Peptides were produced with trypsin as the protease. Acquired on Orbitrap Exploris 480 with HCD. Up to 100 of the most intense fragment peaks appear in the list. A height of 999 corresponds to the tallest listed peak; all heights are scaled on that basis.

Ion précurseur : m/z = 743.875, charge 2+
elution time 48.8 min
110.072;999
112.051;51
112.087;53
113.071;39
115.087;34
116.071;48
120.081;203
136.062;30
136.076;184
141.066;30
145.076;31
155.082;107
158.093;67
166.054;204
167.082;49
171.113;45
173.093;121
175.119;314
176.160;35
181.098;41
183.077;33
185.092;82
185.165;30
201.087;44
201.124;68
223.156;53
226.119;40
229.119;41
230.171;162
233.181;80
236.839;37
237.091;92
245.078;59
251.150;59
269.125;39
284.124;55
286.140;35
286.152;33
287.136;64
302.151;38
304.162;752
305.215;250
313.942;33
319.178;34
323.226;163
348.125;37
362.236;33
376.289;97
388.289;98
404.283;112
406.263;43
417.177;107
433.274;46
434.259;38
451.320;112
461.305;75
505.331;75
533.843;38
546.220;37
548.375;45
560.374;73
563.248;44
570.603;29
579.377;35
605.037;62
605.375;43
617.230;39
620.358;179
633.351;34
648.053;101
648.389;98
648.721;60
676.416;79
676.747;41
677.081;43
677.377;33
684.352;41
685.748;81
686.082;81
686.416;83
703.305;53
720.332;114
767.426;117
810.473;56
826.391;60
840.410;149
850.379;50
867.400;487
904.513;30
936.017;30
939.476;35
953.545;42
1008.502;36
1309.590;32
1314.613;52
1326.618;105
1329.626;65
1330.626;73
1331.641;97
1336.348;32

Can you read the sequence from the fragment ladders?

The precursor appears at m/z 743.875 with charge 2+; its neutral mass is 1485.735 Da.

y ions, from the C-terminus, starting at water plus a proton (19.018):
y1 175.119: +156.101 = R
y2 304.162: +129.043 = E
y? 720.332: +416.170 = a gap of unknown composition
y? 867.400: +147.068 = F
Delta mass, final y ion to intact peptide (MH+): 619.34 = tentatively E + W, after taking off the terminal +304.21, order unknown

Take a proton (1.007) as the start and read the b series from the N-terminus:
b1 404.283: +403.276 = V with the terminal +304.21
b2 505.331: +101.048 = T
b3 620.358: +115.027 = D
b4 767.426: +147.068 = F

These steps get as far as [+304.2071]-VTDF[416.170 Da]ER, leaving the gaps open.

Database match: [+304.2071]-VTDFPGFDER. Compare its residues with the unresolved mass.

416.170 = PGFD (calculated 416.170)
The peptide's calculated mass is 1485.742 Da.

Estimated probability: 0.99
Explained peaks:
112.087 Imm-R-17
120.081 Imm-F
158.093 y1-17
175.119 y1
286.152 y2-18
287.136 y2-17
302.151 int. FPG
304.162 y2
305.215 tag ion
376.289 a1
404.283 b1
417.177 int. DFPG
505.331 b2
546.220 int. PGFDE
620.358 b3
703.305 y6-17
720.332 y6
767.426 b4
850.379 y7-17
867.400 y7